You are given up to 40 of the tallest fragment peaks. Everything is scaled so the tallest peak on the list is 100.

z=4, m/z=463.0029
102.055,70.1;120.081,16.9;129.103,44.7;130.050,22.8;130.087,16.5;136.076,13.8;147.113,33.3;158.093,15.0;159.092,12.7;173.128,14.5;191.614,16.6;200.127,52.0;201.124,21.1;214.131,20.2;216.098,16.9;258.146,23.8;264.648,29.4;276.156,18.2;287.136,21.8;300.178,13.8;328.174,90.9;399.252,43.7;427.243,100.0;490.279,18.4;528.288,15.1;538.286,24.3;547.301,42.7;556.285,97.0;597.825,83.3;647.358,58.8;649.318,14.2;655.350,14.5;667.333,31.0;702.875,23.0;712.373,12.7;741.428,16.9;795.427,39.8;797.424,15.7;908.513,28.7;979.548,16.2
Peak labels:
y1: 147.113
y2: 276.156
y4: 538.286
y5: 667.333
y6: 795.427
y7: 908.513
y8: 979.548
y8++: 490.279
y9++: 547.301
y10++: 597.825
y11++: 647.358
b2: 214.131
b3: 328.174
b4: 427.243
b5: 556.285
b6: 655.350
y1-H2O: 129.103
y1-NH3: 130.087
y2-H2O: 258.146
y5-H2O: 649.318
y12-H2O++: 702.875
a3: 300.178
a5: 528.288
internal VT-CO: 173.128
internal VT: 201.124
internal TN: 216.098
internal TNA: 287.136
E immonium: 102.055
Y immonium: 136.076
Candidates, best first:
1. GRNVEVTNALKEYVEK [secure, 99%]
Mods: none | Elemental formula: C80H133N23O27 | Precursor error: +4.5 ppm | Bond coverage: 13 of 15 | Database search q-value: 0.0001 | Measured neutral mass: 1847.982 Da

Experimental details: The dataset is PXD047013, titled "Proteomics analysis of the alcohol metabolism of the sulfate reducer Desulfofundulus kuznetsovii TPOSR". Species sampled: Desulfofundulus sp. TPOSR. Sample conditions: strain: TPOSR (DSM 110707); genome: GCF_011393055.1; material: cells; treatment: lactate (20 mM) as electron donor; time: mid-exponential phase. Digest: trypsin. The instrument was Orbitrap Exploris 480, and the fragmentation method was HCD.